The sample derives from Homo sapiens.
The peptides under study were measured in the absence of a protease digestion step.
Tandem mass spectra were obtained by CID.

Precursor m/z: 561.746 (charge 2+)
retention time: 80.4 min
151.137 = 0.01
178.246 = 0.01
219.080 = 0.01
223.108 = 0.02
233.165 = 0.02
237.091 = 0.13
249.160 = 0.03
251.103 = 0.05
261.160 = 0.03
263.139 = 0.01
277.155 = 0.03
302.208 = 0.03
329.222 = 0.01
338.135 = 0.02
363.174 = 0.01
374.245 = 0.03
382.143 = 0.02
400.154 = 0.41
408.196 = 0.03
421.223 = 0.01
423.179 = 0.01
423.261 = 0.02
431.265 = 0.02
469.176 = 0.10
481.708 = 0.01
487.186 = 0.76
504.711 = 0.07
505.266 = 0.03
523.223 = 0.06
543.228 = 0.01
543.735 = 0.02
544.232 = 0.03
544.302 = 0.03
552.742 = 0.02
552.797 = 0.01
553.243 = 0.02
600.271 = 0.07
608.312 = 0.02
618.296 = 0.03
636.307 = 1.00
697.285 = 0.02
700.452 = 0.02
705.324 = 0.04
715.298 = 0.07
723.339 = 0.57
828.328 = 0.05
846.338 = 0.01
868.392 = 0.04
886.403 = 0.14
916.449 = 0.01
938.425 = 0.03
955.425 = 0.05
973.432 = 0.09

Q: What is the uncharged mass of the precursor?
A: With 1.00728 as the proton mass, (m/z − 1.00728) × 2 = 1121.477 Da.

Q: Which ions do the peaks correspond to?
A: y2 +SM at 237.09 | y3 +Y at 400.15 | y4 +S at 487.19 | y5 +L at 600.27 | y6 +D at 715.30 | y7 +M at 846.34 | b2 +YL at 277.16 | b3 +M at 408.20 | b4 +D at 523.22 | b5 +L at 636.31 | b6 +S at 723.34 | b7 +Y at 886.40 | b8 +S at 973.43 | y2-H2O at 219.08 | y3-H2O at 382.14 | y4-H2O at 469.18 | y6-H2O at 697.29 | y7-H2O at 828.33 | b5-H2O at 618.30 | b6-H2O at 705.32 | b7-H2O at 868.39 | b8-H2O at 955.43 | a2 at 249.16 | a5 at 608.31 | prec-H2O++ at 552.74 | internal SY-CO at 223.11 | internal SY at 251.10 | internal SYS at 338.14 | prec-H2O++ isotope at 553.24

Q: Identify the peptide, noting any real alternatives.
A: YLMDLSYSM
Probability: 99%